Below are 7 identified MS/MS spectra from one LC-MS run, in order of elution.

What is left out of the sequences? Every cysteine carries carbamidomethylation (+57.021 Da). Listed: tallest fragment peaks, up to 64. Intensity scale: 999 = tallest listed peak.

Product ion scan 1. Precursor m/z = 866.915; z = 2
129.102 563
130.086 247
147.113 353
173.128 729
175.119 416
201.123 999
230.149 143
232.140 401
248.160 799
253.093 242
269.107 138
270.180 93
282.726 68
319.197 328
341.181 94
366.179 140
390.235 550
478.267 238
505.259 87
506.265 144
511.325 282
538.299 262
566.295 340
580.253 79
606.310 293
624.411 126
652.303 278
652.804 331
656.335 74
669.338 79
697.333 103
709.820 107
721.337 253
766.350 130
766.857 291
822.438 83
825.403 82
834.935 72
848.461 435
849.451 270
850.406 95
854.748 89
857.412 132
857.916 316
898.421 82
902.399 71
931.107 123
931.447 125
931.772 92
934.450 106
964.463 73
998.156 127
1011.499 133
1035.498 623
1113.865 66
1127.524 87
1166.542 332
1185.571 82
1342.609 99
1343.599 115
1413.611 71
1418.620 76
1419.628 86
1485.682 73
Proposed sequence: TVIDHMTNVDTDAATK selected as M+1
Estimated probability: 0.99
Chemical formula: C71H118N20O28S; Theoretical neutral mass: 1730.8145 Da; Measured neutral mass: 1731.815 Da (M+1 peak)
Annotated peaks:
129.102 563 y_1-H2O
130.086 247 y_1-NH3
147.113 353 y_1
173.128 729 a_2
175.119 416 unknown
201.123 999 b_2
230.149 143 y_2-H2O
232.140 401 unknown
248.160 799 y_2
253.093 242 internal DH
269.107 138 internal HM
270.180 93 unknown
282.726 68 unknown
319.197 328 y_3
341.181 94 unknown
366.179 140 internal IDH
390.235 550 y_4
478.267 238 unknown
505.259 87 y_5
506.265 144 y_5 iso1
511.325 282 unknown
538.299 262 a_5
566.295 340 b_5
580.253 79 unknown
606.310 293 y_6
624.411 126 unknown
652.303 278 y_12++
652.804 331 y_12++ iso1
656.335 74 unknown
669.338 79 a_6
697.333 103 b_6
709.820 107 y_13++
721.337 253 y_7
766.350 130 y_14++
766.857 291 y_14++ iso1
822.438 83 unknown
825.403 82 unknown
834.935 72 unknown
848.461 435 unknown
849.451 270 unknown
850.406 95 unknown
854.748 89 unknown
857.412 132 precursor-H2O++
857.916 316 precursor-NH3++
898.421 82 unknown
902.399 71 unknown
931.107 123 unknown
931.447 125 unknown
931.772 92 unknown
934.450 106 y_9
964.463 73 unknown
998.156 127 unknown
1011.499 133 b_9
1035.498 623 y_10
1113.865 66 unknown
1127.524 87 unknown
1166.542 332 y_11
1185.571 82 unknown
1342.609 99 b_12
1343.599 115 unknown
1413.611 71 b_13
1418.620 76 y_13
1419.628 86 y_13 iso1
1485.682 73 unknown

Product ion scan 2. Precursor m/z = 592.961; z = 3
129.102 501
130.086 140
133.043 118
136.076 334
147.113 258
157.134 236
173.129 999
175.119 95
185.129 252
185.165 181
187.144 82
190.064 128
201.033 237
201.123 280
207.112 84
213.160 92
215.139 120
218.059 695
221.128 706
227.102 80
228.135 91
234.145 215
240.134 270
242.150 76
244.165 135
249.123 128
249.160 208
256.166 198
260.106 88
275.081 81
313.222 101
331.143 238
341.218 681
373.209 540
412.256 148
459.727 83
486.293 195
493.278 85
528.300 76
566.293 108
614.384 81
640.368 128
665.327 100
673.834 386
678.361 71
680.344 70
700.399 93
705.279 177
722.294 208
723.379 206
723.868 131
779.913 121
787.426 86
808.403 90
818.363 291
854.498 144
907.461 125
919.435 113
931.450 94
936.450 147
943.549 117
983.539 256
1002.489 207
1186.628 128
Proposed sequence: GCLVCNEDTIKLPEK selected as M+1
Estimated probability: 0.99
Chemical formula: C74H126N20O26S2; Theoretical neutral mass: 1774.8594 Da; Measured neutral mass: 1775.861 Da (M+1 peak)
Annotated peaks:
129.102 501 y_1-H2O
130.086 140 y_1-NH3
133.043 118 imm C(cam)
136.076 334 unknown
147.113 258 y_1
157.134 236 unknown
173.129 999 unknown
175.119 95 unknown
185.129 252 unknown
185.165 181 unknown
187.144 82 unknown
190.064 128 a_2
201.033 237 unknown
201.123 280 unknown
207.112 84 unknown
213.160 92 unknown
215.139 120 unknown
218.059 695 b_2
221.128 706 unknown
227.102 80 unknown
228.135 91 unknown
234.145 215 unknown
240.134 270 unknown
242.150 76 unknown
244.165 135 unknown
249.123 128 unknown
249.160 208 unknown
256.166 198 unknown
260.106 88 unknown
275.081 81 unknown
313.222 101 unknown
331.143 238 b_3
341.218 681 unknown
373.209 540 y_3
412.256 148 unknown
459.727 83 unknown
486.293 195 y_4
493.278 85 unknown
528.300 76 unknown
566.293 108 unknown
614.384 81 y_5
640.368 128 unknown
665.327 100 y_11-NH3++
673.834 386 y_11++
678.361 71 unknown
680.344 70 unknown
700.399 93 unknown
705.279 177 unknown
722.294 208 unknown
723.379 206 y_12++
723.868 131 unknown
779.913 121 y_13++
787.426 86 unknown
808.403 90 unknown
818.363 291 unknown
854.498 144 unknown
907.461 125 unknown
919.435 113 unknown
931.450 94 unknown
936.450 147 unknown
943.549 117 y_8
983.539 256 unknown
1002.489 207 unknown
1186.628 128 y_10

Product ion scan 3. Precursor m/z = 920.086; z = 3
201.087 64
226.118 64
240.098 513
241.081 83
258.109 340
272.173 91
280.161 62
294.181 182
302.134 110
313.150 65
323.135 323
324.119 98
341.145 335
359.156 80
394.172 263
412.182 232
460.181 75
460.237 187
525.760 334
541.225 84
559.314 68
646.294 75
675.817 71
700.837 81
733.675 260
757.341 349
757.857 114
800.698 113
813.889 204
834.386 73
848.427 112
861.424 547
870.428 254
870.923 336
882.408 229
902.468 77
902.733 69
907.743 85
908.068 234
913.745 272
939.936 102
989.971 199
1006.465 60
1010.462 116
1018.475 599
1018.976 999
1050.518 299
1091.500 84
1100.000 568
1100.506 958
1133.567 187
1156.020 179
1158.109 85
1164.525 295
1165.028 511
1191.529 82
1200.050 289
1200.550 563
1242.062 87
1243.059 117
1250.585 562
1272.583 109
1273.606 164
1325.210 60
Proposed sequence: EQTAEYGTNHIYNADTFNEMRPR selected as M+1
Estimated probability: 0.99
Chemical formula: C117H173N35O41S; Theoretical neutral mass: 2756.2249 Da; Measured neutral mass: 2757.236 Da (M+1 peak)
Annotated peaks:
201.087 64 internal AE
226.118 64 unknown
240.098 513 b_2-H2O
241.081 83 b_2-NH3
258.109 340 b_2
272.173 91 y_2
280.161 62 y_4++
294.181 182 unknown
302.134 110 internal TAE
313.150 65 unknown
323.135 323 unknown
324.119 98 unknown
341.145 335 b_3-H2O
359.156 80 b_3
394.172 263 unknown
412.182 232 b_4-H2O
460.181 75 unknown
460.237 187 unknown
525.760 334 y_8++
541.225 84 b_5-H2O
559.314 68 y_4
646.294 75 unknown
675.817 71 y_11++
700.837 81 unknown
733.675 260 unknown
757.341 349 y_12++
757.857 114 unknown
800.698 113 unknown
813.889 204 y_13++
834.386 73 unknown
848.427 112 unknown
861.424 547 unknown
870.428 254 unknown
870.923 336 unknown
882.408 229 y_14++
902.468 77 unknown
902.733 69 unknown
907.743 85 unknown
908.068 234 unknown
913.745 272 precursor-H2O+++
939.936 102 unknown
989.971 199 y_16++
1006.465 60 unknown
1010.462 116 unknown
1018.475 599 y_17++
1018.976 999 y_17++ iso1
1050.518 299 y_8
1091.500 84 y_18-NH3++
1100.000 568 y_18++
1100.506 958 y_18++ iso1
1133.567 187 unknown
1156.020 179 y_19-NH3++
1158.109 85 unknown
1164.525 295 y_19++
1165.028 511 y_19++ iso1
1191.529 82 y_20-NH3++
1200.050 289 y_20++
1200.550 563 y_20++ iso1
1242.062 87 y_21-NH3++
1243.059 117 unknown
1250.585 562 y_21++
1272.583 109 unknown
1273.606 164 unknown
1325.210 60 unknown

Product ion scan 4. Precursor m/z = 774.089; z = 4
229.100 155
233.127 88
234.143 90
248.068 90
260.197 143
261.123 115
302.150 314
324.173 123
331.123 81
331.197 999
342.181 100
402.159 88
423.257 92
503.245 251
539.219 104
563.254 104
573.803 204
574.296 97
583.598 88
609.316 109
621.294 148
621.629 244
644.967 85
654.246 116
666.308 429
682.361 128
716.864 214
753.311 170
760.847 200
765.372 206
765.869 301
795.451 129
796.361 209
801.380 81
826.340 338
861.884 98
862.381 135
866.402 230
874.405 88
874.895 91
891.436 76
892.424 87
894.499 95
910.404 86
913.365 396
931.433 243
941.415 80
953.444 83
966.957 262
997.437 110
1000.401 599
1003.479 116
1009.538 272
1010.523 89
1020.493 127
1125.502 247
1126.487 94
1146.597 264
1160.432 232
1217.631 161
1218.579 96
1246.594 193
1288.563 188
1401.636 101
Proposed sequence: LPMPYIGDELHHTGWNACSSCYGDPSK selected as M+1
Estimated probability: 0.90
Chemical formula: C134H194N36O43S3; Theoretical neutral mass: 3091.3263 Da; Measured neutral mass: 3092.327 Da (M+1 peak)
Annotated peaks:
229.100 155 internal PM
233.127 88 internal PY-CO
234.143 90 y_2
248.068 90 internal CS
260.197 143 unknown
261.123 115 internal PY
302.150 314 unknown
324.173 123 b_3-H2O
331.123 81 unknown
331.197 999 y_3
342.181 100 b_3
402.159 88 unknown
423.257 92 unknown
503.245 251 y_5
539.219 104 unknown
563.254 104 unknown
573.803 204 unknown
574.296 97 unknown
583.598 88 unknown
609.316 109 unknown
621.294 148 b_16+++
621.629 244 b_16+++ iso1
644.967 85 b_17+++
654.246 116 unknown
666.308 429 y_6
682.361 128 unknown
716.864 214 unknown
753.311 170 unknown
760.847 200 unknown
765.372 206 unknown
765.869 301 unknown
795.451 129 unknown
796.361 209 unknown
801.380 81 unknown
826.340 338 y_7
861.884 98 unknown
862.381 135 unknown
866.402 230 unknown
874.405 88 b_15++
874.895 91 unknown
891.436 76 unknown
892.424 87 unknown
894.499 95 unknown
910.404 86 unknown
913.365 396 y_8
931.433 243 b_16++
941.415 80 unknown
953.444 83 unknown
966.957 262 b_17++
997.437 110 unknown
1000.401 599 y_9
1003.479 116 unknown
1009.538 272 unknown
1010.523 89 unknown
1020.493 127 unknown
1125.502 247 b_20-NH3++
1126.487 94 unknown
1146.597 264 unknown
1160.432 232 y_10
1217.631 161 unknown
1218.579 96 unknown
1246.594 193 unknown
1288.563 188 unknown
1401.636 101 unknown

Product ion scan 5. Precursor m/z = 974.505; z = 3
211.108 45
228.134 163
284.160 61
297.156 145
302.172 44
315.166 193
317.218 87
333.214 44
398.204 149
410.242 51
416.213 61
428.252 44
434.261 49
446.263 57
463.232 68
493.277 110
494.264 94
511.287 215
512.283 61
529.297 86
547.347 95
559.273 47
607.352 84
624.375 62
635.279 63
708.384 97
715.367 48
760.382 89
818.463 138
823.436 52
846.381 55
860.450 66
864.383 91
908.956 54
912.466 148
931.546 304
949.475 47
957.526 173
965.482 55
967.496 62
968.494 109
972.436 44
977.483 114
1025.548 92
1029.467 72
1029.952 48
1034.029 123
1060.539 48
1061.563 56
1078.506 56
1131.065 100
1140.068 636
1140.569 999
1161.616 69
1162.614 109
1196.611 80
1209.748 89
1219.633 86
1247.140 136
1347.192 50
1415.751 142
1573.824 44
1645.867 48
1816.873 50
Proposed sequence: LNSLTIPDIHGDAGTPVGHISYDLTSVK selected as M+1
Estimated probability: 0.99
Chemical formula: C129H206N34O43; Theoretical neutral mass: 2919.4978 Da; Measured neutral mass: 2920.493 Da (M+1 peak)
Annotated peaks:
211.108 45 b_2-NH3
228.134 163 b_2
284.160 61 internal SLT-H2O
297.156 145 b_3-H2O
302.172 44 internal SLT
315.166 193 b_3
317.218 87 unknown
333.214 44 y_3
398.204 149 unknown
410.242 51 b_4-H2O
416.213 61 internal NSLT
428.252 44 b_4
434.261 49 y_4
446.263 57 unknown
463.232 68 internal PDIH
493.277 110 unknown
494.264 94 unknown
511.287 215 b_5-H2O
512.283 61 unknown
529.297 86 b_5
547.347 95 y_5
559.273 47 unknown
607.352 84 unknown
624.375 62 b_6-H2O
635.279 63 internal PDIHGD
708.384 97 y_13++
715.367 48 unknown
760.382 89 unknown
818.463 138 unknown
823.436 52 unknown
846.381 55 unknown
860.450 66 unknown
864.383 91 unknown
908.956 54 y_18++
912.466 148 y_8
931.546 304 unknown
949.475 47 unknown
957.526 173 unknown
965.482 55 unknown
967.496 62 unknown
968.494 109 precursor-NH3+++
972.436 44 unknown
977.483 114 y_19++
1025.548 92 y_9
1029.467 72 unknown
1029.952 48 unknown
1034.029 123 y_20++
1060.539 48 unknown
1061.563 56 unknown
1078.506 56 unknown
1131.065 100 y_22-H2O++
1140.068 636 y_22++
1140.569 999 y_22++ iso1
1161.616 69 b_11
1162.614 109 y_10
1196.611 80 y_23++
1209.748 89 unknown
1219.633 86 y_11
1247.140 136 y_24++
1347.192 50 y_26++
1415.751 142 y_13
1573.824 44 y_15
1645.867 48 unknown
1816.873 50 unknown

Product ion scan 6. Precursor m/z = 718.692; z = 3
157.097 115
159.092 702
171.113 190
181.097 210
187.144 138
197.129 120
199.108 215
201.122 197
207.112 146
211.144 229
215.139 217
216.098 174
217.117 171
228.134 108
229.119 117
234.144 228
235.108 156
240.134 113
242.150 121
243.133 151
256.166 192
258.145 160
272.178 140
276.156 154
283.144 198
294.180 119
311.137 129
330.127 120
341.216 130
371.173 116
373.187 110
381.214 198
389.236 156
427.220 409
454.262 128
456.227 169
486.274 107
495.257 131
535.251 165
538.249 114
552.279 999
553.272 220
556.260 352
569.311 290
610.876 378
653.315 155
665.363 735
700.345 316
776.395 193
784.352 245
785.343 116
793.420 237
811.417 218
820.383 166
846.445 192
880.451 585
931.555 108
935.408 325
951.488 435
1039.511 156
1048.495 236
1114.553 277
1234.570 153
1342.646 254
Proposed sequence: AALPTIDEPMYASQLGNFSK selected as M+1
Estimated probability: 0.99
Chemical formula: C96H149N23O31S; Theoretical neutral mass: 2152.0511 Da; Measured neutral mass: 2153.054 Da (M+1 peak)
Annotated peaks:
157.097 115 unknown
159.092 702 unknown
171.113 190 unknown
181.097 210 unknown
187.144 138 unknown
197.129 120 unknown
199.108 215 unknown
201.122 197 unknown
207.112 146 unknown
211.144 229 unknown
215.139 217 unknown
216.098 174 unknown
217.117 171 y_2-NH3
228.134 108 unknown
229.119 117 unknown
234.144 228 y_2
235.108 156 unknown
240.134 113 unknown
242.150 121 unknown
243.133 151 unknown
256.166 192 b_3
258.145 160 unknown
272.178 140 unknown
276.156 154 unknown
283.144 198 unknown
294.180 119 unknown
311.137 129 unknown
330.127 120 unknown
341.216 130 unknown
371.173 116 unknown
373.187 110 unknown
381.214 198 y_3
389.236 156 unknown
427.220 409 internal PTID
454.262 128 b_5
456.227 169 unknown
486.274 107 unknown
495.257 131 y_4
535.251 165 y_5-NH3
538.249 114 unknown
552.279 999 y_5
553.272 220 unknown
556.260 352 internal PTIDE
569.311 290 unknown
610.876 378 unknown
653.315 155 internal PTIDEP
665.363 735 y_6
700.345 316 unknown
776.395 193 y_7-NH3
784.352 245 unknown
785.343 116 y_14-NH3++
793.420 237 y_7
811.417 218 b_8
820.383 166 unknown
846.445 192 unknown
880.451 585 y_8
931.555 108 unknown
935.408 325 unknown
951.488 435 y_9
1039.511 156 b_10
1048.495 236 unknown
1114.553 277 y_10
1234.570 153 unknown
1342.646 254 y_12

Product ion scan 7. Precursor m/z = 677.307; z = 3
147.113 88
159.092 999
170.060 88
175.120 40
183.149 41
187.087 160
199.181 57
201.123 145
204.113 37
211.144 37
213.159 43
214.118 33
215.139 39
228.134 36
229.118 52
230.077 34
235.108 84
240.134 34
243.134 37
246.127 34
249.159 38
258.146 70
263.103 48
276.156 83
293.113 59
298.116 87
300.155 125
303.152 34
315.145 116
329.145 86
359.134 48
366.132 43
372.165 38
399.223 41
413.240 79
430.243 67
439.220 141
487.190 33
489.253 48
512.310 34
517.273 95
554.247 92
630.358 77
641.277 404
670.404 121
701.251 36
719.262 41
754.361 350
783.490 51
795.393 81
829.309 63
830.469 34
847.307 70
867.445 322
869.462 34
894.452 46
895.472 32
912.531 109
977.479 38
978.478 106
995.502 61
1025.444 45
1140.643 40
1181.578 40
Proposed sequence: GAWGDGSSEWQLLSDYEK selected as M+2
Estimated probability: 0.99
Chemical formula: C90H126N22O32; Theoretical neutral mass: 2026.8908 Da; Measured neutral mass: 2028.899 Da (M+2 peak)
Annotated peaks:
147.113 88 y_1
159.092 999 imm W
170.060 88 unknown
175.120 40 unknown
183.149 41 unknown
187.087 160 unknown
199.181 57 unknown
201.123 145 internal LS
204.113 37 unknown
211.144 37 unknown
213.159 43 unknown
214.118 33 unknown
215.139 39 unknown
228.134 36 unknown
229.118 52 unknown
230.077 34 internal GDG
235.108 84 unknown
240.134 34 unknown
243.134 37 unknown
246.127 34 unknown
249.159 38 unknown
258.146 70 y_2-H2O
263.103 48 unknown
276.156 83 y_2
293.113 59 internal YE
298.116 87 unknown
300.155 125 unknown
303.152 34 unknown
315.145 116 b_3
329.145 86 unknown
359.134 48 internal WGD
366.132 43 internal SDY
372.165 38 b_4
399.223 41 unknown
413.240 79 unknown
430.243 67 unknown
439.220 141 y_3
487.190 33 b_5
489.253 48 y_8-H2O++
512.310 34 unknown
517.273 95 unknown
554.247 92 y_4
630.358 77 unknown
641.277 404 y_5
670.404 121 unknown
701.251 36 unknown
719.262 41 unknown
754.361 350 y_6
783.490 51 unknown
795.393 81 unknown
829.309 63 b_9-H2O
830.469 34 unknown
847.307 70 unknown
867.445 322 y_7
869.462 34 unknown
894.452 46 unknown
895.472 32 unknown
912.531 109 unknown
977.479 38 unknown
978.478 106 y_8-NH3
995.502 61 y_8
1025.444 45 unknown
1140.643 40 unknown
1181.578 40 y_9

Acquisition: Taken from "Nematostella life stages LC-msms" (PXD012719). Sample: Nematostella vectensis. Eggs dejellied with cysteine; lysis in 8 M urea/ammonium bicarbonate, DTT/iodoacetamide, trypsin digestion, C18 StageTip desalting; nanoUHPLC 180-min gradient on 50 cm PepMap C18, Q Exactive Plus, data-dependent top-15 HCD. Protein digestion was performed with trypsin. MS2 fragmentation method: HCD.